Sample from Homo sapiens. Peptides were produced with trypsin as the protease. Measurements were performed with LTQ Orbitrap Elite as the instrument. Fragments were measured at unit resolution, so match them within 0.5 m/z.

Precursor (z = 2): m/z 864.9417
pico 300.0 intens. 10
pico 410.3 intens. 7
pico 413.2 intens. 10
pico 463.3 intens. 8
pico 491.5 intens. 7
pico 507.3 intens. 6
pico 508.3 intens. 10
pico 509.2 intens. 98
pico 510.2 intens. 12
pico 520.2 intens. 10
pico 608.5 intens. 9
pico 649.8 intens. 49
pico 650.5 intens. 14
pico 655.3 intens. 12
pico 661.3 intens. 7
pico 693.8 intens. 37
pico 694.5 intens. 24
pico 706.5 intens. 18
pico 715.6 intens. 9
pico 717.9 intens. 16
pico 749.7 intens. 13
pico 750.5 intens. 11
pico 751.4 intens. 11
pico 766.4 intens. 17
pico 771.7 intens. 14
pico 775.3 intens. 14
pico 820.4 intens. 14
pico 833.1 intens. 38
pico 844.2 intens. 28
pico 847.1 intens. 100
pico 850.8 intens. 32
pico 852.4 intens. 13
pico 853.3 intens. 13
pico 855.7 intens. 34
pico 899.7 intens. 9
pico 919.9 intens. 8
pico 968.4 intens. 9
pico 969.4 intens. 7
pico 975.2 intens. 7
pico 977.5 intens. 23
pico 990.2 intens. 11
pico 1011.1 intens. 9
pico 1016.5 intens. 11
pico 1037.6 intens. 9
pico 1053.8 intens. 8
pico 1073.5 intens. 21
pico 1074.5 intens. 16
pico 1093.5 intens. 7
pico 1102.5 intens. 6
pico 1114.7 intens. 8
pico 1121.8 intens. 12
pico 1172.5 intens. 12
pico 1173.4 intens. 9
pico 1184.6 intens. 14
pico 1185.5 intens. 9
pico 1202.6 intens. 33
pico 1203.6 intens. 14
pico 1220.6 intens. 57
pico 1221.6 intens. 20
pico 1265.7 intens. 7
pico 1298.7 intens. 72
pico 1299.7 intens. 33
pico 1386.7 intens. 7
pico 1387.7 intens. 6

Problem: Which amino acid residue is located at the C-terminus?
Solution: It is lysine (K).

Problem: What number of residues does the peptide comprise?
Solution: Length: 16 residues.

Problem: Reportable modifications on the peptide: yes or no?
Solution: Yes, report a SILAC label on K16.

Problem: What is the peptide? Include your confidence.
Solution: TESLPSSQQYVPFGGK(+4.03) (confident, 99%)

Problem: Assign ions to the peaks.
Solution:
300.0: b3-H2O
413.2: b4-H2O
491.5: y5-H2O
509.2: y5
608.5: y6
649.8: y12++
706.5: y13++
771.7: y7
855.7: parent-H2O++
899.7: y8
1093.5: a10
1114.7: y10
1184.6: y11-NH3
1185.5: y11-NH3 isotope
1202.6: b11-H2O
1220.6: b11
1221.6: b11 isotope
1298.7: y12
1299.7: y12 isotope